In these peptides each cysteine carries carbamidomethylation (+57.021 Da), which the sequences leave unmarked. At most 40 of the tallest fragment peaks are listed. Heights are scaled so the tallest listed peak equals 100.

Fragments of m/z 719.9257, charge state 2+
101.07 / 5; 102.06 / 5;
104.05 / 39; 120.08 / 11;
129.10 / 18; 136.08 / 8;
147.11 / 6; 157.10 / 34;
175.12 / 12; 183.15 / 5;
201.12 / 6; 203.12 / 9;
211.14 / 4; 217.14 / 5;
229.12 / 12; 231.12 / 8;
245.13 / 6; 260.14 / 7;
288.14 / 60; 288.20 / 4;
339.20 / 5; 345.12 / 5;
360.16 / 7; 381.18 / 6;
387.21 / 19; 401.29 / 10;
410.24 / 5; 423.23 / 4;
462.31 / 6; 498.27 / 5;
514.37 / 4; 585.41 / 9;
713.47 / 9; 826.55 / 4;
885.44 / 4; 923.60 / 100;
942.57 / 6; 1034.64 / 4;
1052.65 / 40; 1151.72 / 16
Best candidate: [Carbamyl]-LMVEPLQAILIR
Conf.: 99%
PTMs: carbamylation on the N-terminus | Molecular formula: C65H115N17O17S | Mass error: -0.6 ppm | Share of listed intensity explained: 88% | Precursor neutral mass: 1437.837 Da
Annotation: y1 at 175.12, y2 at 288.20, y3 at 401.29, y4 at 514.37, y5 at 585.41, y6 at 713.47, y7 at 826.55, y8 at 923.60, y8^2 at 462.31, y9 at 1052.65, y10 at 1151.72, b1 at 157.10, b2 at 288.14, b3 at 387.21, y9-H2O at 1034.64, a1 at 129.10, a2 at 260.14, internal PL-CO at 183.15, internal VE-CO at 201.12, internal MV-CO at 203.12, internal PL at 211.14, internal VE at 229.12, internal MV at 231.12, internal PLQ at 339.20, internal MVE at 360.16, internal PLQA at 410.24, Q immonium at 101.07, E immonium at 102.06, M immonium at 104.05

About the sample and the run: The sample was sourced from Homo sapiens. The digestion used trypsin. Ion dissociation was performed by HCD.